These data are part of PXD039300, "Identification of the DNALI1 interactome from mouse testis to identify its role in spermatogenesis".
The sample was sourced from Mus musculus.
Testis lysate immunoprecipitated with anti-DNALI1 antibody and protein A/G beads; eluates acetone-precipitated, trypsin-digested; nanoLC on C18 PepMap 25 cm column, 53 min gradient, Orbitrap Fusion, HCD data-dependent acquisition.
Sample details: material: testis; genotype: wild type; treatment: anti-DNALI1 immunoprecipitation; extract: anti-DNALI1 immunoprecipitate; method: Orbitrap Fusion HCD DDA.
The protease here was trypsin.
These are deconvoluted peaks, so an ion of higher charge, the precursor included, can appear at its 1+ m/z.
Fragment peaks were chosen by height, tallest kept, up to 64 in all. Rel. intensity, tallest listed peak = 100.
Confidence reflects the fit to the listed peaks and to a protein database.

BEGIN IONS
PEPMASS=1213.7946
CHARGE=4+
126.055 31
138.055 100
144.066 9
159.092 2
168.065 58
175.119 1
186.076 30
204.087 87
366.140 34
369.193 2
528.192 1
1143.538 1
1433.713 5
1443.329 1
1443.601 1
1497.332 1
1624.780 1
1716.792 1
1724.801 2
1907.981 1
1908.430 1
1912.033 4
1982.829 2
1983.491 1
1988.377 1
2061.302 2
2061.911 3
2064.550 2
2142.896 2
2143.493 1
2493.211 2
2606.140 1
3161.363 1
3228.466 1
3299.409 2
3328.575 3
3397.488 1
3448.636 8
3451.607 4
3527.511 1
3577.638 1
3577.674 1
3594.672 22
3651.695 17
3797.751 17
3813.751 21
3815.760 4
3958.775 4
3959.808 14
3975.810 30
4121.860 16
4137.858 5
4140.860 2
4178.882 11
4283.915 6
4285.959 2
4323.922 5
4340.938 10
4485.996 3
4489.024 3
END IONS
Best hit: unassigned
Measured neutral mass: 4851.149 Da